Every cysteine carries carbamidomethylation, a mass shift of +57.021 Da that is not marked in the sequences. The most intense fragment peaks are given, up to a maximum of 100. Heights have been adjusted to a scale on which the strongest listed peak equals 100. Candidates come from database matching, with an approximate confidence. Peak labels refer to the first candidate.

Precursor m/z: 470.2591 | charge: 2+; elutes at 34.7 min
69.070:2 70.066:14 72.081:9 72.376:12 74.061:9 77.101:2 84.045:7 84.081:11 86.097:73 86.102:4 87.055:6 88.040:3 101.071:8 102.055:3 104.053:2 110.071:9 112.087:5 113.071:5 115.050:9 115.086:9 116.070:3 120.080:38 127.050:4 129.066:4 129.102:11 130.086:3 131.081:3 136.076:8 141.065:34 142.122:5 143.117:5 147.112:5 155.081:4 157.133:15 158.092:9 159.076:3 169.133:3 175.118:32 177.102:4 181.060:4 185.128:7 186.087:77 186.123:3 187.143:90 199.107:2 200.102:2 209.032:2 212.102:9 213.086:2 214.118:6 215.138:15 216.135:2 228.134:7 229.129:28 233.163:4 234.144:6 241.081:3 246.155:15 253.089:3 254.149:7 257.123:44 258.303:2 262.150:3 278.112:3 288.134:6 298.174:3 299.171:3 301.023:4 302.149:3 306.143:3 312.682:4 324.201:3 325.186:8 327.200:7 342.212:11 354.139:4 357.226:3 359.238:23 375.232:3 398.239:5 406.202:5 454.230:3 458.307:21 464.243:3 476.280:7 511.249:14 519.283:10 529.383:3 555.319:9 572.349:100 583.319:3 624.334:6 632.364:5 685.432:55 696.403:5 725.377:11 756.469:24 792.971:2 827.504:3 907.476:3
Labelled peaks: 147.112 (y1 +K), 234.144 (y2 +S), 454.230 (y4 +GY), 511.249 (y5 +G), 624.334 (y6 +I), 725.377 (y7 +T), 215.138 (b2 +TI), 129.102 (y1-H2O), 130.086 (y1-NH3), 216.135 (y2-H2O), 298.174 (b3-H2O), 74.061 (a1), 187.143 (a2), 228.134 (internal IGG), 278.112 (internal GGY), 84.081 (immonium K-NH3), 86.097 (immonium L/I), 136.076 (immonium Y)
Proposed sequence: TITIGGYSK (near certain)
PTMs: none
Chemical formula: C42H70N10O14
Calculated monoisotopic mass: 938.5073 Da
Precursor error: -3.9 ppm
Matched intensity: 25%
Bond coverage: 6 of 8
Protein match: Aminotransferase (NITMOv2_4823, A0A0K2GJS5)
Species: Nitrospira moscoviensis
Measured neutral mass: 938.504 Da

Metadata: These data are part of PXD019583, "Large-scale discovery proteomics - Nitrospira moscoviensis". The specimen is from Nitrospira moscoviensis. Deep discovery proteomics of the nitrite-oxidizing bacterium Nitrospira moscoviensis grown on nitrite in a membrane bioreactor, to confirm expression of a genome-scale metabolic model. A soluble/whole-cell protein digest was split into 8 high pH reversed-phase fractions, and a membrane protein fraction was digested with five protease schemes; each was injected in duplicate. Sample details: run type: fraction series; strain: M-1; genome: NZ_CP011801.1; material: cells; medium: NOB mineral salts medium with nitrite; setting: membrane bioreactor, steady state; extract: soluble protein fraction, high pH reversed-phase fractionated; fraction: high pH fraction 8. Digestion was done with trypsin. MS instrument: Q Exactive.